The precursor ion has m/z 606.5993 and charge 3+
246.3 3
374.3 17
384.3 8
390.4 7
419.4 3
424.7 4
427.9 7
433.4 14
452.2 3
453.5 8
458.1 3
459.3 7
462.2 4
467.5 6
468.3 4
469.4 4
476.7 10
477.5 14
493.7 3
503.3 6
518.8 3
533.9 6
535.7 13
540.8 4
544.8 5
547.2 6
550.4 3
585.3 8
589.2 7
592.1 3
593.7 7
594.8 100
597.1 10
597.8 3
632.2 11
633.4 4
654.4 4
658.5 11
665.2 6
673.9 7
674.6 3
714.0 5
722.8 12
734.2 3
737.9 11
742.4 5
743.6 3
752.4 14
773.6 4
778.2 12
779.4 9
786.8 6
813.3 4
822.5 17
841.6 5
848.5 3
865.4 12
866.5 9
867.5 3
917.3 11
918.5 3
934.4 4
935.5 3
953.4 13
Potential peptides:
  RLS(ph)NSNLSSM(ox)EEGAAR 70%
  RLSNS(ph)NLSSM(ox)EEGAAR 30%
Peak identities under the best match:
246.3 y2
374.3 y4
384.3 b7-H3PO4^2
427.9 b8-H3PO4^2
433.4 b7^2
476.7 b8^2
477.5 y9^2
503.3 y5
533.9 y10^2
544.8 b10-H3PO4^2
632.2 y6
633.4 y6 iso1
654.4 b6-H3PO4
658.5 b11^2
673.9 b12-H3PO4^2
722.8 b12^2
737.9 b14-H3PO4^2
752.4 b6
773.6 b15-H3PO4^2
779.4 y7
822.5 b15^2 or y15-H2O^2
865.4 b7
934.4 b8-H2O
953.4 y9

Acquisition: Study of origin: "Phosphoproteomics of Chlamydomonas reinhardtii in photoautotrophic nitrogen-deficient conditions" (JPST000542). Conditions of this sample: organism: Chlamydomonas reinhardtii; material: cells; genotype: tar1-1 mutant; medium: photoautotrophic, nitrogen-deficient, air with 5% CO2. Enzymatic digestion was performed using trypsin. Instrument of acquisition: LTQ Orbitrap. Fragment masses are of low resolution, good to about 0.5 m/z.